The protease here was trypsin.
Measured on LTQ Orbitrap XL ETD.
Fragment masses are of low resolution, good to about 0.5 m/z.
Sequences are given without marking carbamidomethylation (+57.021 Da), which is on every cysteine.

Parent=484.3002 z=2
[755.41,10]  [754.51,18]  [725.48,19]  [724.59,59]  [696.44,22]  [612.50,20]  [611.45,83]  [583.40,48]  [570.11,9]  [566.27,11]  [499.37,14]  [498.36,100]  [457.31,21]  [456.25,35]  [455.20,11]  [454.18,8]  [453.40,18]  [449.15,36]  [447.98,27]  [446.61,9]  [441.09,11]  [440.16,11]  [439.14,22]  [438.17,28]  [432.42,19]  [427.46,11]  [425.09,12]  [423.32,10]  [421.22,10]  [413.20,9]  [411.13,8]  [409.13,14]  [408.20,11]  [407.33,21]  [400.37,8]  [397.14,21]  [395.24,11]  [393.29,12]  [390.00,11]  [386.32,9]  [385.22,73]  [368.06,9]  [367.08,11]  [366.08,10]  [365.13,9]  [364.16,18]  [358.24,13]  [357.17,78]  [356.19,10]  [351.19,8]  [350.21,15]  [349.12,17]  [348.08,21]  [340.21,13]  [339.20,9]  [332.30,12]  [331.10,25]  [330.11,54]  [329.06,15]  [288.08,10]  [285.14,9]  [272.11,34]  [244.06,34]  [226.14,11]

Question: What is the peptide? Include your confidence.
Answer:
* NELLLLPR, 0.99

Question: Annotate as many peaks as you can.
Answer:
b2-H2O	226.14
b2	244.06
y2	272.11
b3-H2O	339.20
b3-NH3	340.21
b3	357.17
b3 iso1	358.24
y3	385.22
y3 iso1	386.32
y7++	427.46
y4	498.36
y4 iso1	499.37
b5	583.40
y5	611.45
y5 iso1	612.50
b6	696.44
y6	724.59
y6 iso1	725.48

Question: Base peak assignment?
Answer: m/z 498.36 represents y4, namely the last 4 residues (LLPR), charge 1+.

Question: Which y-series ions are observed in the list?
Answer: y2, y3, y4, y5, y6 and y7.

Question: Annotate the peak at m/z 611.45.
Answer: The signal at m/z 611.45 is annotated y5: the last 5 residues (LLLPR), charge 1+.

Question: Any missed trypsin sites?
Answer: Zero missed sites.